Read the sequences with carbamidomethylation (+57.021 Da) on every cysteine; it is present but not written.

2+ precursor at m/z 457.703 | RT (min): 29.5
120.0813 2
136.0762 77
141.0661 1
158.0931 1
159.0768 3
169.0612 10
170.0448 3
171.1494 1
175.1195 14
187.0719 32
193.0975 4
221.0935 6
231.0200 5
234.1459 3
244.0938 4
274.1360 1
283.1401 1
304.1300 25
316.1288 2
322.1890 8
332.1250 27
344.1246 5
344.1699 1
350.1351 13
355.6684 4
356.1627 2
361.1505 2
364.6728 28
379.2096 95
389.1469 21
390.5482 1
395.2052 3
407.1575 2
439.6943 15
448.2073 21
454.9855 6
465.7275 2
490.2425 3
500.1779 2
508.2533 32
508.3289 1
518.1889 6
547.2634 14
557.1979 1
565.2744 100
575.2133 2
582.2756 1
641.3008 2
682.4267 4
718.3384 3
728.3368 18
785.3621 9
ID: Q[Deamidated]GYGEGFR (firm, 99%)
Modifications: deamidation on Q1
Monoisotopic mass: 913.3930 Da
Bond coverage: 7 of 7
Residues whose order the peaks leave open: none
Marked peaks:
565.2744	y5
379.2096	y3
136.0762	Imm-Y
508.2533	y4
187.0719	b2
364.6728	y6++
332.1250	b3-H2O
389.1469	b4-H2O
728.3368	y6
175.1195	y1
547.2634	y5-H2O
350.1351	b3
169.0612	b2-H2O
785.3621	y7
322.1890	y2
518.1889	b5-H2O
221.0935	int(GY)
244.0938	int(GEG)
355.6684	y6-H2O++
193.0975	int(GY-CO)
490.2425	y4-H2O
170.0448	b2-NH3
159.0768	a2
575.2133	b6-H2O
407.1575	b4
356.1627	y6-NH3++
120.0813	Imm-F
283.1401	y5++
274.1360	y5-H2O++
158.0931	y1-NH3

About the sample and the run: Sample origin: Homo sapiens. Enzyme used for proteolysis: trypsin. The spectra were recorded with HCD fragmentation.